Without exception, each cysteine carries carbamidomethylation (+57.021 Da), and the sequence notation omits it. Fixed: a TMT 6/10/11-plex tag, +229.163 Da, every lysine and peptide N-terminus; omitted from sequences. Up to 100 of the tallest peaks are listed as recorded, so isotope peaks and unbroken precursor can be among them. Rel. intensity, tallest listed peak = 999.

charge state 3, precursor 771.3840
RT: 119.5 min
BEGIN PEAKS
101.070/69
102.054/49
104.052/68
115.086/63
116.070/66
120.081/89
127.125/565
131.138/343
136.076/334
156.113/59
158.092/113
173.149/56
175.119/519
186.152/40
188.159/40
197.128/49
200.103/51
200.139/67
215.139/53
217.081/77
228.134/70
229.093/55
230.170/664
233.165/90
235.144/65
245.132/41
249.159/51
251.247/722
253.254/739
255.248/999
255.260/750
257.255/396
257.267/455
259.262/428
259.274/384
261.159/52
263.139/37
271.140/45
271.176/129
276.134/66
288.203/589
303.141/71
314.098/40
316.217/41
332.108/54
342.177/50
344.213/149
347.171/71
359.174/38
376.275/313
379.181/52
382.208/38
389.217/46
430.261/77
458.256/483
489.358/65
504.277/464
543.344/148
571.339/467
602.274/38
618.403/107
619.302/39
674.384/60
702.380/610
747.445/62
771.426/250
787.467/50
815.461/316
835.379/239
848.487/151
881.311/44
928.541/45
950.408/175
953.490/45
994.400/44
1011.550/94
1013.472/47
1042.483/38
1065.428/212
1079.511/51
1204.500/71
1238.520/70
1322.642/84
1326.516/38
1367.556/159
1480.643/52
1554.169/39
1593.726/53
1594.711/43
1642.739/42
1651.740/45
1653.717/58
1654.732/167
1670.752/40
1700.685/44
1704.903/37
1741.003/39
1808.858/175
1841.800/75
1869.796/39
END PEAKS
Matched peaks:
175.119	y1 +R
288.203	y2 +I
504.277	y4 +SE
619.302	y5 +D
835.379	y7 +SE
950.408	y8 +D
1065.428	y9 +D
344.213	b1 +N
458.256	b2 +N
571.339	b3 +L
702.380	b4 +M
815.461	b5 +I
928.541	b6 +L
1808.858	b13
158.092	y1-NH3
271.176	y2-NH3
602.274	y5-NH3
1204.500	y10-NH3
1367.556	y11-NH3
1480.643	y12-NH3
1593.726	y13-NH3
316.217	a1
430.261	a2
543.344	a3
674.384	a4
787.467	a5
314.098	internal-DSE-H2O
332.108	internal-DSE
359.174	internal-NLM
102.054	E immonium
104.052	M immonium
136.076	Y immonium
230.170	whole tag
127.125	reporter
131.138	reporter
Putative peptide: NNLMILYRDDSEDSEIR
Certainty: 99%
Elemental formula: C94[13C]4H159N26[15N]O35S
Theoretical neutral mass: 2311.1317 Da
Precursor mass error: -0.7 ppm
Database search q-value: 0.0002
Source protein: Vitellogenin domain-containing protein (MGAL_10B068583, A0A8B6DJL7)
Taxon: Mytilus galloprovincialis
Measured neutral mass: 2311.130 Da
Stretches of unproven order: Y7-R8, S11-E12, S14-E15

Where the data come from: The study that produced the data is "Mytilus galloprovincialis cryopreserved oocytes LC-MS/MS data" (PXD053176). The analysed material came from Mytilus galloprovincialis. Sample conditions: material: oocytes; multiplexed conditions: seawater control, DMSO 1.5 M, ethylene glycol 1.5 M, each cryoprotectant with flash freezing or monitored slow freezing; fraction: 3. For digestion, trypsin was used. Spectra from LTQ Orbitrap Elite.